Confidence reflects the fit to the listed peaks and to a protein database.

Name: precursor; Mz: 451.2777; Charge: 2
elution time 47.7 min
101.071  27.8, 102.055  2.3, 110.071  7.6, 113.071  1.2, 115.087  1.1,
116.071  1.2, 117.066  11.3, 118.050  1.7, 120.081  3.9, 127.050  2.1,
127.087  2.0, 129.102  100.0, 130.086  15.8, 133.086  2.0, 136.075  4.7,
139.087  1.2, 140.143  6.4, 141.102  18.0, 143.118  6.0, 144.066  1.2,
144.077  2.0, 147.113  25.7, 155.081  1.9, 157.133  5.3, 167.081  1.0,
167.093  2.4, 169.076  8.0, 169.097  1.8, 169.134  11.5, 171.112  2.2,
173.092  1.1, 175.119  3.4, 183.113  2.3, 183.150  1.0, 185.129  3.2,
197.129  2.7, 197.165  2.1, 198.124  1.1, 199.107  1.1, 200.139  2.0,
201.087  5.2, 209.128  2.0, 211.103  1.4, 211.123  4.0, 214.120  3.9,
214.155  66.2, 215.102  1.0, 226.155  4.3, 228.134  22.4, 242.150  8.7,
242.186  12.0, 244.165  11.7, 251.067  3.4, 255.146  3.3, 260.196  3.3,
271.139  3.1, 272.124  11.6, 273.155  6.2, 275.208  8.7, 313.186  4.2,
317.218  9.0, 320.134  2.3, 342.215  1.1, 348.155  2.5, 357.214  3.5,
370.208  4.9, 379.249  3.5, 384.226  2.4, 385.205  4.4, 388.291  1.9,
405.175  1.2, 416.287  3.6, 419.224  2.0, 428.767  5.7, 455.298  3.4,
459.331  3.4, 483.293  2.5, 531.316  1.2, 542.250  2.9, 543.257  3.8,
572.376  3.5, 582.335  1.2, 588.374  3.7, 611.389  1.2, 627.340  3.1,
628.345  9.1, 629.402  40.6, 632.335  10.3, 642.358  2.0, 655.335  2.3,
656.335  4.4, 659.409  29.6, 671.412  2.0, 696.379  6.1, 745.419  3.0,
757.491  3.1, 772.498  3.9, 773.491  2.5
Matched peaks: 117.066 a1, 129.102 y1-H2O, 130.086 y1-NH3, 147.113 y1, 242.186 y2-H2O, 255.146 b2-H2O, 260.196 y2, 273.155 b2, 317.218 y3, 379.249 y8^2, 416.287 y4, 572.376 y6, 629.402 y7, 642.358 b7, 757.491 y8
Putative peptide: [Carbamidomethyl]-SKGGVVGIK [0.85]
PTMs: carbamidomethylation on the N-terminus
Cleavages seen: 7 of 8
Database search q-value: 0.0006
Taxon: Homo sapiens
Measured neutral mass: 900.541 Da
Stretches of unproven order: G4-V5

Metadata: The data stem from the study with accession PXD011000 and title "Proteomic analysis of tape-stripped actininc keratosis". Sample species: Homo sapiens. The sample: material: skin stratum corneum (tape strip); clinical group: actinic keratosis lesion. The proteins underwent trypsin digestion. Fragmentation was carried out by HCD, with Q Exactive as the instrument.